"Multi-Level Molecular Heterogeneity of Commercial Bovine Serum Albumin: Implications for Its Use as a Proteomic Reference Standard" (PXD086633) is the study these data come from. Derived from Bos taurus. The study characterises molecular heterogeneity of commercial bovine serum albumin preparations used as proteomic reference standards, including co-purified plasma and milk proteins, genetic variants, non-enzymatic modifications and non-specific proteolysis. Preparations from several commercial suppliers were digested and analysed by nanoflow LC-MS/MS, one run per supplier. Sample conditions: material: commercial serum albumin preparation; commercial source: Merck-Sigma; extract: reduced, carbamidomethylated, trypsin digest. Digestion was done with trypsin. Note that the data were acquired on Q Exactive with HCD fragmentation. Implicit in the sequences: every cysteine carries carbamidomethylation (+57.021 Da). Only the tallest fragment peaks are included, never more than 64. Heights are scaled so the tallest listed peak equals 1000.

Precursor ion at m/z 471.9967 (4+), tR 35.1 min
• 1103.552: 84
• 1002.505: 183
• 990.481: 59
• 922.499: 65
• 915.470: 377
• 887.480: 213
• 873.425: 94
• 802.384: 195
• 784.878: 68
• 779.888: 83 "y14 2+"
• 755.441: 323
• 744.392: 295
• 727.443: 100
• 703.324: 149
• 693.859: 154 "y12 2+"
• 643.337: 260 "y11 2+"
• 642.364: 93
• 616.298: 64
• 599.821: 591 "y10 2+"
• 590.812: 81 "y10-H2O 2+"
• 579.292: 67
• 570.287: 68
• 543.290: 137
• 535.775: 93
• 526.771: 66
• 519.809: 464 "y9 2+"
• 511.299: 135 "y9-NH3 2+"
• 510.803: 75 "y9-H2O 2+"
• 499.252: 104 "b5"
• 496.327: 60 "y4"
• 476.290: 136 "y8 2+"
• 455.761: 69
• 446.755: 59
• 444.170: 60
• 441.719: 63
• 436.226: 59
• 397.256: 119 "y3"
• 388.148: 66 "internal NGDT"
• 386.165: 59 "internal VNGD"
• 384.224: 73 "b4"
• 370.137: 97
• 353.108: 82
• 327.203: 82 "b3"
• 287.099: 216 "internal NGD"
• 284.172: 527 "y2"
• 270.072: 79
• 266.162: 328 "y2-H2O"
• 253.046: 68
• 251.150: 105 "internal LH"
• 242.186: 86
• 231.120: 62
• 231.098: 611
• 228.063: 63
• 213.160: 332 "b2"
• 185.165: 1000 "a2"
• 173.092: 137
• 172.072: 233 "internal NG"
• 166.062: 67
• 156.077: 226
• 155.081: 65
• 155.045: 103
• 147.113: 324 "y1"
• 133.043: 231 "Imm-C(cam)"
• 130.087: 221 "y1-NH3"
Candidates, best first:
  LVNGDTSCSGRLEVLHK 99%
Chemical formula: C78H133N25O27S; Theoretical neutral mass: 1883.9523 Da; Bond coverage: 12 of 16; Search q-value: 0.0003; Protein: CD5 molecule like (CD5L, A6QNW7); Protein positions: 345-361; Observed mass: 1883.958 Da; Residues whose order the peaks leave open: L1-V2, G10-E13